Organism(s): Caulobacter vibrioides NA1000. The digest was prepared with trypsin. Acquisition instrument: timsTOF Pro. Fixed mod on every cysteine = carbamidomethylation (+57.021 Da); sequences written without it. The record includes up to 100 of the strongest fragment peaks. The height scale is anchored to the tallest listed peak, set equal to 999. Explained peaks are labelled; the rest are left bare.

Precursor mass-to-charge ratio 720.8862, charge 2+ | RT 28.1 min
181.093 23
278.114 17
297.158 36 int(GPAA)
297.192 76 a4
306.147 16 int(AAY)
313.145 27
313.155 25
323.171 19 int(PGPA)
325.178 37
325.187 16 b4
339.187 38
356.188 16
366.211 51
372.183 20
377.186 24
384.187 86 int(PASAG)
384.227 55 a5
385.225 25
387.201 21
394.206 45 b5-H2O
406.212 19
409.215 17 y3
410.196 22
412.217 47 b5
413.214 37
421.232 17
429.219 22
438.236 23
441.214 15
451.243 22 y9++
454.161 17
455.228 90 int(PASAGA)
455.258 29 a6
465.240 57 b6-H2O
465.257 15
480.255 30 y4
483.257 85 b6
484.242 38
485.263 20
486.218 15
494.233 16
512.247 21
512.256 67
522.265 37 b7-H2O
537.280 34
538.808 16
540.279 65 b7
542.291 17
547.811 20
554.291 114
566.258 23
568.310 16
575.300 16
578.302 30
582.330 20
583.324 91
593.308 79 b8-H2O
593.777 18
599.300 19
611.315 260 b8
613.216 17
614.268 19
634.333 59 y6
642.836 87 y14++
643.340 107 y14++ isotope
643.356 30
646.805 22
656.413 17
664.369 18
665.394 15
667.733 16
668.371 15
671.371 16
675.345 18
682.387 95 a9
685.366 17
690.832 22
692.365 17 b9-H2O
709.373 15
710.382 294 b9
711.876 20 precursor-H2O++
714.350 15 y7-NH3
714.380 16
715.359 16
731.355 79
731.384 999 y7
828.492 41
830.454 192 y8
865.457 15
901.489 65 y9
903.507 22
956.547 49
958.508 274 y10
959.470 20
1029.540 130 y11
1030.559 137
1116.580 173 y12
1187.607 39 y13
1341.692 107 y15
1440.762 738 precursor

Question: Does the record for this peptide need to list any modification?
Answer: No, there is none to report.

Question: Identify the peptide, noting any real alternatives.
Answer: VGPASAGAVPGPAAYR
Confidence: very high, 99%